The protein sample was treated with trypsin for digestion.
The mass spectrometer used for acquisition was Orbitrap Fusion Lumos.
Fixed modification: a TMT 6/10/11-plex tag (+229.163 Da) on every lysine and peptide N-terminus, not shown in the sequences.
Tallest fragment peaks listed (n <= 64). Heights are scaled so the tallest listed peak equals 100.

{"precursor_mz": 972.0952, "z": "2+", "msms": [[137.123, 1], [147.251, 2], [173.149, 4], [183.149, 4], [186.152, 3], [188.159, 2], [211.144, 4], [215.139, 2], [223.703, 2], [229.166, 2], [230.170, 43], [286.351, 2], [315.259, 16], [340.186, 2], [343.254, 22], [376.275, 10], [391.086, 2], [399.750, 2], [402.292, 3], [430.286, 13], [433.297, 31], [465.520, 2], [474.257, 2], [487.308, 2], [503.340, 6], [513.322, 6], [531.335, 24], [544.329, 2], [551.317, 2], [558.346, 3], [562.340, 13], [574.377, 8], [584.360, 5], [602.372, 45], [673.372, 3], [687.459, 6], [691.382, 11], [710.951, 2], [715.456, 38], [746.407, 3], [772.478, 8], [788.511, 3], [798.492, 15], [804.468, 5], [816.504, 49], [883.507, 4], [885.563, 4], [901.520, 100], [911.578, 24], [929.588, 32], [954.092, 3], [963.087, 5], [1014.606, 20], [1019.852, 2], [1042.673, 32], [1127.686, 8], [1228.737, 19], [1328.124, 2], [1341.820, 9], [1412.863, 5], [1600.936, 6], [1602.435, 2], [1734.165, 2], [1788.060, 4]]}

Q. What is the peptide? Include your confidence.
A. LSTAITLLPLEEGK 0.99

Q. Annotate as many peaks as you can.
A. internal LP-CO (183.149) | internal LP (211.144) | internal IT (215.139) | tag ion (230.170) | a1 (315.259) | internal PLE (340.186) | b1 (343.254) | y1 (376.275) | a2 (402.292) | b2 (430.286) | y2 (433.297) | a3 (503.340) | b3-H2O (513.322) | b3 (531.335) | y3-H2O (544.329) | y3 (562.340) | a4 (574.377) | b4-H2O (584.360) | b4 (602.372) | y4-H2O (673.372) | a5 (687.459) | y4 (691.382) | b5 (715.456) | a6 (788.511) | b6-H2O (798.492) | y5 (804.468) | b6 (816.504) | y6-H2O (883.507) | y6 (901.520) | b7-H2O (911.578) | b7 (929.588) | parent-H2O++ (963.087) | y7 (1014.606) | b8 (1042.673) | y8 (1127.686) | y9 (1228.737) | y10 (1341.820) | y11 (1412.863) | y13 (1600.936)

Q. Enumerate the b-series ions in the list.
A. b1, b2, b3, b4, b5, b6, b7 and b8.

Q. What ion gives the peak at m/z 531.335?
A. That peak, m/z 531.335, is b3: the first 3 residues (LST), charge 1+.

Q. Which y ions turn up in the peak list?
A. y1, y2, y3, y4, y5, y6, y7, y8, y9, y10, y11 and y13.